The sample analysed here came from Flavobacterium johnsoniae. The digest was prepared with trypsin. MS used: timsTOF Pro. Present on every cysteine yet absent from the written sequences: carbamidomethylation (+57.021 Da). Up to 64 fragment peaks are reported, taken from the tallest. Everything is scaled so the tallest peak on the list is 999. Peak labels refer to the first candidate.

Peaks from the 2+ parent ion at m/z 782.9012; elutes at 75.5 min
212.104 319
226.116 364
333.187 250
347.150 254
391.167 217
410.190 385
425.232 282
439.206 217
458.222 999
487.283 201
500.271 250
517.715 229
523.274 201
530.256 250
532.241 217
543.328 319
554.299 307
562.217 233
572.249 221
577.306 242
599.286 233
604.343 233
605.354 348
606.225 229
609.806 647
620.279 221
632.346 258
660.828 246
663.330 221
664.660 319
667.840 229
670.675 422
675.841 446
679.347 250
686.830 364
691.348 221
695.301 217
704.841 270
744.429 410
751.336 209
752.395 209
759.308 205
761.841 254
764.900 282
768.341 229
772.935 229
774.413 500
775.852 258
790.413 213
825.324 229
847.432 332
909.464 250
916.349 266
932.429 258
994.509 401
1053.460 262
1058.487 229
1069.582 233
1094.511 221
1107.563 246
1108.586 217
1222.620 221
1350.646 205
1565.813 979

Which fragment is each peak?
333.187 -> y2, 604.343 -> y5, 847.432 -> y7, 994.509 -> y8, 1107.563 -> y9, 554.299 -> y9 2+, 1222.620 -> y10, 1350.646 -> y11, 675.841 -> y11 2+, 458.222 -> b4

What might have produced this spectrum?
1) ITQDIFNESLAKW - 0.99

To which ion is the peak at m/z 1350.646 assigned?
m/z 1350.646 is assigned as y11, that is, the last 11 residues (QDIFNESLAKW), charge 1+.

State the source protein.
Lipopolysaccharide-assembly (SAMN05444388_10149, A0A1M6RY98), residues 160 to 172 (other genes whose proteins hold it: 1).